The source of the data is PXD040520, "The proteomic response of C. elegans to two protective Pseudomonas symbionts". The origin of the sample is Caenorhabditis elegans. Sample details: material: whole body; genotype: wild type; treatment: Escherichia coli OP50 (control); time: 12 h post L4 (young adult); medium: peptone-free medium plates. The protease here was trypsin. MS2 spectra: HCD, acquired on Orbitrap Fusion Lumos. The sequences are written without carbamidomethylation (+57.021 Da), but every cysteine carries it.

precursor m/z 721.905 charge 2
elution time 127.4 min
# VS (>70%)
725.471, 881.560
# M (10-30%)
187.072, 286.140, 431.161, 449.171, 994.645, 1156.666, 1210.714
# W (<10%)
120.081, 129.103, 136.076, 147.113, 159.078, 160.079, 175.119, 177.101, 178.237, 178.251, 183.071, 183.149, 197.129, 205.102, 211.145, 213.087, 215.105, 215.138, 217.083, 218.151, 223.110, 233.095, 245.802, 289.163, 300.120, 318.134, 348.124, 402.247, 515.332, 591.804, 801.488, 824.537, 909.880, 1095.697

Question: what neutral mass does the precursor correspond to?
With 1.00728 as the proton mass, (m/z − 1.00728) × 2 = 1441.795 Da.

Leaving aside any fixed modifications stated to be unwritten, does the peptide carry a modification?
No modification to report.

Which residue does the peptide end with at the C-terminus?
R = arginine.

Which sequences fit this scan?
{"MTDTIGVPILLNR": 0.99}

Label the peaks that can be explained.
881.560 = y8; 725.471 = y6; 994.645 = y9; 431.161 = b4-H2O; 1210.714 = y11; 449.171 = b4; 197.129 = int. VP; 175.119 = y1; 205.102 = a2; 217.083 = int. TD; 824.537 = y7; 515.332 = y4; 1095.697 = y10; 183.149 = int. PI-CO; 233.095 = b2; 348.124 = b3; 289.163 = y2; 215.138 = int. TI; 402.247 = y3; 211.145 = int. PI